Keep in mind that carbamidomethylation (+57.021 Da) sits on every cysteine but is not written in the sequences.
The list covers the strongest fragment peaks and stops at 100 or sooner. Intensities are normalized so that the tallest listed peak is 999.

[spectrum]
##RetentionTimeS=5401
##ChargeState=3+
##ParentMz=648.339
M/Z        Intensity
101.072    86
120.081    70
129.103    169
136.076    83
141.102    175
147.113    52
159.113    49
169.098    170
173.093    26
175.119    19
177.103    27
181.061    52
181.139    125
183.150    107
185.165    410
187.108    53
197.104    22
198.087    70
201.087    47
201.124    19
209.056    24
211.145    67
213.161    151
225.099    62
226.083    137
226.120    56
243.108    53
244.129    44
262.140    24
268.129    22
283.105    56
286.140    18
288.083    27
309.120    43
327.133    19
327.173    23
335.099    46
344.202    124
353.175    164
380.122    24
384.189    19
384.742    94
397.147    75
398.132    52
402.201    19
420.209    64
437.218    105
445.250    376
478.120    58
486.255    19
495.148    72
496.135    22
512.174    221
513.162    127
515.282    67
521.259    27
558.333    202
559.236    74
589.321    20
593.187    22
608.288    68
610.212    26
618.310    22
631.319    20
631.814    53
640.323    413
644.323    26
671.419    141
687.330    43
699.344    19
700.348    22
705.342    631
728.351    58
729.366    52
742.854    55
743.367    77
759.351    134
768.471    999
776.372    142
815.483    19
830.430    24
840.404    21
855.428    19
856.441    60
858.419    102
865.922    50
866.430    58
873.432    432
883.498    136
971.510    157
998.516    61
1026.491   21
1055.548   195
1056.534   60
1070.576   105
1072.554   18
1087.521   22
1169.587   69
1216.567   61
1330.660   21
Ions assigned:
129.10  y1-H2O
147.11  y1
185.17  a2
213.16  b2
244.13  y2-H2O
262.14  y2
268.13  int PST-H2O
286.14  int PST
353.18  y7++
402.20  y4-H2O
420.21  y4
437.22  y9++
486.26  b5
521.26  y5
559.24  int PSTSAD
608.29  y6
687.33  y7-H2O
705.34  y7
729.37  y14++
759.35  y8-NH3
776.37  y8
855.43  y9-H2O
865.92  y17++
866.43  y17++ isotope
873.43  y9
971.51  b9
1070.58  b10
1087.52  y11
1216.57  y12
Leading candidate: LVSADKIEDVPAPSTSADK
Confidence: 0.99
Other possibilities: none
Matched intensity: 35%
Protein match: Nuclear autoantigenic sperm protein (NASP, P49321)
Species: Homo sapiens
Order not fixed by the main ion series: L1-V2, S3-D5, K6-I7, S16-A17

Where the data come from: organism=Homo sapiens. The sample: material: cultured cells; method: SILAC triplex (light, medium, heavy), Q Exactive HCD DDA; mixed cell types: embryonic stem cells, embryonic stem cell-derived MSC, bone marrow-derived MSC; extract: chromatin-bound protein fraction; fraction: 1. Fragmentation mode: HCD.